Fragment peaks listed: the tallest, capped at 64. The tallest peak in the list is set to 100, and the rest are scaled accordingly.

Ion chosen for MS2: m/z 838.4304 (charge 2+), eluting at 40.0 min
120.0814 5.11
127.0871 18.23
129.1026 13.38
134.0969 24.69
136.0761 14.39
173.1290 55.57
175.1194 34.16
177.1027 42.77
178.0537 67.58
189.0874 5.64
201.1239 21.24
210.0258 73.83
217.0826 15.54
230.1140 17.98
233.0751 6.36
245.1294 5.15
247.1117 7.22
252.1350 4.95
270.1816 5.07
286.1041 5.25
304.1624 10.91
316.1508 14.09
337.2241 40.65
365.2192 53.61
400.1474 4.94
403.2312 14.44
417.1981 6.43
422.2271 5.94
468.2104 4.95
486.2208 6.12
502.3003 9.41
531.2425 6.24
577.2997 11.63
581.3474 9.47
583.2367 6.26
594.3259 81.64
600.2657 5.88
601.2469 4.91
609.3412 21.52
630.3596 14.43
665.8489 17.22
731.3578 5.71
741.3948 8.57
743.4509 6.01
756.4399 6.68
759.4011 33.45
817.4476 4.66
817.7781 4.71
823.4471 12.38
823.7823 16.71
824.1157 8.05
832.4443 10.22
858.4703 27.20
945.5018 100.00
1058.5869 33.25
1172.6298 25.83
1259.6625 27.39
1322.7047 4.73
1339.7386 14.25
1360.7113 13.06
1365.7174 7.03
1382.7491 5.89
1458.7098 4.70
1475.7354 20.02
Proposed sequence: SIDTSNLSVEQVVER, very strong
PTMs: none
Theoretical neutral mass: 1674.8424 Da
Bonds covered: 13 of 14
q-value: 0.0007
Species: Candidatus Nitrospira
Fragment assignments: 175.1194 y1 | 304.1624 y2 | 403.2312 y3 | 502.3003 y4 | 630.3596 y5 | 759.4011 y6 | 858.4703 y7 | 945.5018 y8 | 1058.5869 y9 | 1172.6298 y10 | 1259.6625 y11 | 1360.7113 y12 | 1475.7354 y13 | 201.1239 b2 | 316.1508 b3 | 417.1981 b4 | 731.3578 b7 | 741.3948 y6-H2O | 1458.7098 y13-NH3 | 486.2208 b5-H2O | 600.2657 b6-H2O | 601.2469 b6-NH3 | 173.1290 a2 | 189.0874 int TS | 217.0826 int DT

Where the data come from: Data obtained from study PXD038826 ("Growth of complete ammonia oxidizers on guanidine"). Species: Candidatus Nitrospira inopinata. Digestion of the proteins employed trypsin. Acquisition: HCD on Q Exactive HF.